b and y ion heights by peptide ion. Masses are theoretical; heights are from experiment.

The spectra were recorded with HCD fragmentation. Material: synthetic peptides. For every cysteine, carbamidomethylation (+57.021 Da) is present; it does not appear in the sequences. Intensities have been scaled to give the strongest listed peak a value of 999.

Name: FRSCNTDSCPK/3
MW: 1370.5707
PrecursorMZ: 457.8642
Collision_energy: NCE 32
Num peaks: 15
147.113 70 y1
244.166 999 y2
246.118 20 y4^2
304.177 130 b2
383.669 80 b6^2
391.209 100 b3
404.196 200 y3
491.228 759 y4
551.240 310 b4
606.255 659 y5
612.758 30 y10^2
665.282 440 b5
707.303 250 y6
821.346 40 y7
881.357 20 b7

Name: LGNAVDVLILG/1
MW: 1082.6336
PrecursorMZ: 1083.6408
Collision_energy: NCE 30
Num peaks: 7
285.156 340 b3
356.193 430 b4
455.261 380 b5
570.288 559 b6
669.357 989 b7
782.441 999 b8
895.525 440 b9

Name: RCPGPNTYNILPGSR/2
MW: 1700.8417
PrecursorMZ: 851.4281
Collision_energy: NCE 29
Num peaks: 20
175.119 549 y1
317.139 519 b2
416.225 709 y4
471.213 100 b4
529.309 90 y5
530.735 260 b9^2
587.277 290 b10^2
682.309 100 b6
693.362 300 y13^2
773.378 180 y14^2
783.357 130 b7
946.420 120 b8
1020.547 130 y9
1060.463 300 b9
1173.547 240 b10
1286.631 999 b11
1288.664 90 y12
1385.717 949 y13
1527.737 200 b14
1545.748 529 y14

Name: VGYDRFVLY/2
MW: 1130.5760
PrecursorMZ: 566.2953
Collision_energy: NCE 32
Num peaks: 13
157.097 70 b2
182.081 509 y1
295.165 280 y2
369.682 50 b6^2
419.216 40 b7^2
591.289 80 b5
697.403 50 y5
738.357 360 b6
812.430 120 y6
837.425 999 b7
950.509 549 b8
975.493 220 y7
1032.515 569 y8

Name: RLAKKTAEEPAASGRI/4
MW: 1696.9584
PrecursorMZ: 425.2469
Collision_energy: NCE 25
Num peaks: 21
216.632 60 y4^2
252.150 60 y5^2
299.213 20 b5^2
336.195 160 y7^2
341.230 40 b3
343.201 80 b9^3
345.224 170 y3
375.552 759 b10^3
385.256 20 b7^2
399.231 90 b11^3
422.910 40 b12^3
432.257 679 y4
449.777 120 b8^2
469.325 30 b4
503.294 849 y5
514.298 999 b9^2
562.825 80 b10^2
574.331 150 y6
598.343 549 b11^2
633.862 90 b12^2
671.383 30 y7

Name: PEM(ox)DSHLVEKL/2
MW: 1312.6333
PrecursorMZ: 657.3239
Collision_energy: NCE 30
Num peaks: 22
132.102 94 y1
227.103 698 b2
260.197 848 y2
357.132 170 b6^2
374.138 132 b3
389.239 565 y3
413.674 509 b7^2
463.208 320 b8^2
488.308 339 y4
489.165 170 b4
527.729 698 b9^2
544.276 132 y9^2
591.777 999 b10^2
608.798 207 y10^2
713.256 339 b6
825.483 207 y7
826.340 603 b7
925.408 679 b8
940.510 151 y8
1054.451 735 b9
1087.545 339 y9
1216.588 226 y10

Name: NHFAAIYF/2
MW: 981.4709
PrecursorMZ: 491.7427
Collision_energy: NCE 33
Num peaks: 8
166.086 629 y1
252.109 420 b2
329.150 280 y2
399.178 280 b3
470.215 360 b4
541.252 999 b5
654.336 480 b6
817.399 50 b7

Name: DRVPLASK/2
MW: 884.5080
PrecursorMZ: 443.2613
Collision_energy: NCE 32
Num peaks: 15
147.113 519 y1
234.145 649 y2
234.632 120 b4^2
272.135 160 b2
305.182 170 y3
370.208 210 b7^2
371.204 480 b3
385.748 290 y7^2
418.266 30 y4
468.257 50 b4
515.319 150 y5
581.341 669 b5
614.387 50 y6
652.378 999 b6
739.410 400 b7

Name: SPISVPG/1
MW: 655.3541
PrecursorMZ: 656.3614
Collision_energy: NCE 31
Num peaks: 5
173.092 676 y2
185.092 411 b2
298.176 764 b3
385.208 999 b4
484.277 382 b5

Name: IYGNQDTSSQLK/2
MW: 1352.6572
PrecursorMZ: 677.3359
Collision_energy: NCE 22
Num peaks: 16
147.113 71 y1
260.197 71 y2
277.155 642 b2
334.176 143 b3
448.219 71 b4
475.287 71 y4
539.262 143 y10^2
562.320 143 y5
576.278 71 b5
620.794 856 y11^2
663.367 143 y6
778.394 285 y7
906.453 143 y8
1020.496 71 y9
1077.517 999 y10
1240.580 71 y11

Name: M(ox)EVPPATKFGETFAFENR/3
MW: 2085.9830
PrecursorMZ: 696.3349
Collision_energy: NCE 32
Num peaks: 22
175.119 20 y1
277.085 210 b2
289.162 50 y2
376.154 290 b3
418.204 10 y3
565.273 40 y4
636.310 60 y5
673.330 20 y11^2
723.854 20 y12^2
759.373 20 y13^2
783.378 40 y6
807.899 190 y14^2
856.426 999 y15^2
884.426 50 y7
905.960 20 y16^2
1013.469 20 y8
1070.490 110 y9
1217.559 130 y10
1345.654 30 y11
1446.701 20 y12
1517.738 20 y13
1614.791 30 y14

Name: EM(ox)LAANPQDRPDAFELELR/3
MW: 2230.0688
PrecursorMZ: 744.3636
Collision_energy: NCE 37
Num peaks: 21
175.119 455 y1
277.085 477 b2
288.203 810 y2
390.169 122 b3
417.246 55 y3
530.330 233 y4
545.282 22 y9^2
623.333 611 y10^2
659.372 67 y5
680.846 100 y11^2
744.876 78 y12^2
793.402 999 y13^2
806.441 55 y6
850.424 477 y14^2
877.478 533 y7
885.942 733 y15^2
921.461 666 y16^2
978.003 577 y17^2
992.505 55 y8
1089.557 322 y9
1425.643 33 b13

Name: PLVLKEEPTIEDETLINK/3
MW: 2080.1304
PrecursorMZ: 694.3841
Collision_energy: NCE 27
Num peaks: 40
147.113 120 y1
211.144 879 b2
261.156 629 y2
310.213 320 b3
374.240 290 y3
405.242 80 b7^2
423.297 110 b4
453.768 100 b8^2
481.245 40 y8^2
487.324 150 y4
504.292 440 b9^2
537.787 70 y9^2
551.392 70 b5
560.834 240 b10^2
588.372 270 y5
625.356 180 b11^2
636.838 370 y11^2
680.434 70 b6
682.869 150 b12^2
717.414 270 y6
747.390 100 b13^2
797.914 110 b14^2
809.477 350 b7
829.928 180 y14^2
832.441 759 y7
854.456 40 b15^2
886.470 340 y15^2
910.998 30 b16^2
936.004 769 y16^2
961.484 999 y8
992.546 280 y17^2
1007.577 350 b9
1074.568 290 y9
1120.661 140 b10
1175.615 110 y10
1249.704 30 b11
1272.668 260 y11
1364.731 20 b12
1401.711 40 y12
1530.753 60 y13

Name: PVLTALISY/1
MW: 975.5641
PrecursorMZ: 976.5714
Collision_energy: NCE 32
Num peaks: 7
197.128 380 b2
310.213 500 b3
411.260 340 b4
482.297 919 b5
595.381 999 b6
708.465 80 b7
795.497 60 b8